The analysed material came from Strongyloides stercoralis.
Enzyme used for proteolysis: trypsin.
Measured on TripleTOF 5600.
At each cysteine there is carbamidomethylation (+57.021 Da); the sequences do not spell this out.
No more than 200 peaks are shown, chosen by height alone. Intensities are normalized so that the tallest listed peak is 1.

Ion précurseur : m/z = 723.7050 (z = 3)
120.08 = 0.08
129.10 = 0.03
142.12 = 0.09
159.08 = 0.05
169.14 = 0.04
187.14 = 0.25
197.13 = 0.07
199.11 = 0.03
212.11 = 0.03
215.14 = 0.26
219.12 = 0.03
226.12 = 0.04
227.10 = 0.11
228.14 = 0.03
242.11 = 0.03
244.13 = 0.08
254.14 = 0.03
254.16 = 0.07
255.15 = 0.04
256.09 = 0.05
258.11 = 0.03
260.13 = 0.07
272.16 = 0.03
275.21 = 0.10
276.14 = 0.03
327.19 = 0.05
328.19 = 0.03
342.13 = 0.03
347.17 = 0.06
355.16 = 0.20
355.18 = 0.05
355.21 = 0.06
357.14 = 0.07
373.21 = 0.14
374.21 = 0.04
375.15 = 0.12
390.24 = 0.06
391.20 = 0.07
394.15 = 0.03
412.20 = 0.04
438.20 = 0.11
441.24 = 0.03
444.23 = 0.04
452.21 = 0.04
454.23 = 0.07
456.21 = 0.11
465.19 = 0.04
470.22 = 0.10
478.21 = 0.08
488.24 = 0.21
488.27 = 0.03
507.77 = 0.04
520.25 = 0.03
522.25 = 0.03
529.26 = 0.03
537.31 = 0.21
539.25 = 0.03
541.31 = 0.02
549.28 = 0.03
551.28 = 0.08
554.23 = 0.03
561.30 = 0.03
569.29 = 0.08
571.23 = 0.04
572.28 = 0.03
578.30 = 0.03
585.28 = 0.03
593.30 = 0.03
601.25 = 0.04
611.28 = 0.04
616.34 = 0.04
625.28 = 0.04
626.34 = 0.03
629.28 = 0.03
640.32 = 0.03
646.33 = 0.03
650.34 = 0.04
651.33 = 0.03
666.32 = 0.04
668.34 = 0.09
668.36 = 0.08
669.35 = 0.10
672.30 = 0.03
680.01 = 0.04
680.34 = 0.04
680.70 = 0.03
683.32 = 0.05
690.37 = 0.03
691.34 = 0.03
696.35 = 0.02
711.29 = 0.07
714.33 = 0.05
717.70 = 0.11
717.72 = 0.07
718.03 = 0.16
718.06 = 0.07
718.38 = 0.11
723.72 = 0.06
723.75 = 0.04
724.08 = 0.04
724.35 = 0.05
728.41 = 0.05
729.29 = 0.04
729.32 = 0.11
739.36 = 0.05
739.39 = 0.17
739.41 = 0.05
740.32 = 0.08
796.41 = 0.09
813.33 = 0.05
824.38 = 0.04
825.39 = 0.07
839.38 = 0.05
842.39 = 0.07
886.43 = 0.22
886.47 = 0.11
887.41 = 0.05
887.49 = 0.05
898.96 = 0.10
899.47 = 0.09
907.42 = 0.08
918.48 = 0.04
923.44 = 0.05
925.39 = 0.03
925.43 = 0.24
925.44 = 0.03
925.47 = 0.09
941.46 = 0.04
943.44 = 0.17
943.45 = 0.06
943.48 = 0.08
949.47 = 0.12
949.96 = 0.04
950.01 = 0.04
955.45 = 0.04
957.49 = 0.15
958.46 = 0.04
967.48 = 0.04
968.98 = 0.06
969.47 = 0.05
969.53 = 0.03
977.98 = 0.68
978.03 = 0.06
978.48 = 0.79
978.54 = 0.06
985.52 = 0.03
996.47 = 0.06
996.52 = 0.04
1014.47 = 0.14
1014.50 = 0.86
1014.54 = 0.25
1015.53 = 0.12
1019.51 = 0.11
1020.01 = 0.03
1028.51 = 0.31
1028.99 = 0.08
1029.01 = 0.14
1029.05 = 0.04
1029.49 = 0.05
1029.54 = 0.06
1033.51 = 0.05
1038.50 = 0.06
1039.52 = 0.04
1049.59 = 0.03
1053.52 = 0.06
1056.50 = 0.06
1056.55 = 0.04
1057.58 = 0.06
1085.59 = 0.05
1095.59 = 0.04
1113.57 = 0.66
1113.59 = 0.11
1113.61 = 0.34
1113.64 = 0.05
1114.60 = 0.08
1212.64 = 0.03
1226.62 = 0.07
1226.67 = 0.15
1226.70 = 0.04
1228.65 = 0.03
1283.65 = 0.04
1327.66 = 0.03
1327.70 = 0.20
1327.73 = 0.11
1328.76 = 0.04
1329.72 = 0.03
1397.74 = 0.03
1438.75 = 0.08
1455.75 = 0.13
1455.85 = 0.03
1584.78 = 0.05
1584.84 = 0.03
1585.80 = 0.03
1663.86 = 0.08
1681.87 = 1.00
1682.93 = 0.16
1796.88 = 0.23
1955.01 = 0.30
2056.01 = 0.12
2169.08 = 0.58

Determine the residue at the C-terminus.
Lysine [K].

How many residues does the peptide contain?
20 residues long.

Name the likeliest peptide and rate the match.
LTGTDPEQTIVGAFAMFDKK (near certain, 99%)

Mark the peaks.
275.21 is y2, 390.24 is y3, 537.31 is y4, 668.34 is y5, 739.39 is y6, 886.43 is y7, 957.49 is y8, 1014.50 is y9, 507.77 is y9++, 1113.57 is y10, 1226.67 is y11, 1327.70 is y12, 1455.75 is y13, 1584.84 is y14, 1681.87 is y15, 1796.88 is y16, 898.96 is y16++, 949.47 is y17++, 977.98 is y18++, 2056.01 is y19, 1028.51 is y19++, 215.14 is b2, 373.21 is b4, 488.24 is b5, 585.28 is b6, 714.33 is b7, 842.39 is b8, 943.44 is b9, 1283.65 is b13, 129.10 is y1-H2O, 650.34 is y5-H2O, 651.33 is y5-NH3, 996.52 is y9-H2O, 1095.59 is y10-H2O, 1438.75 is y13-NH3, 1663.86 is y15-H2O, 968.98 is y18-H2O++, 969.47 is y18-NH3++, 1019.51 is y19-H2O++, 197.13 is b2-H2O, 470.22 is b5-H2O, 824.38 is b8-H2O, 925.43 is b9-H2O, 1038.50 is b10-H2O, 187.14 is a2, 717.70 is parent-H2O+++, 2169.08 is parent, 159.08 is int. TG, 242.11 is int. TGT-H2O, 244.13 is int. DK, 260.13 is int. TGT, 347.17 is int. GAFA, 355.16 is int. PEQ, 375.15 is int. TGTD, 394.15 is int. MFD, 456.21 is int. PEQT, 569.29 is int. PEQTI, 668.36 is int. PEQTIV, 120.08 is immonium F, 374.21 is b4 iso1, 718.03 is parent-H2O+++ iso1, 978.48 is y18++ iso1, 1020.01 is y19-H2O++ iso1, 1029.01 is y19++ iso1

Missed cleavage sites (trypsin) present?
Missed sites: 1, after K19.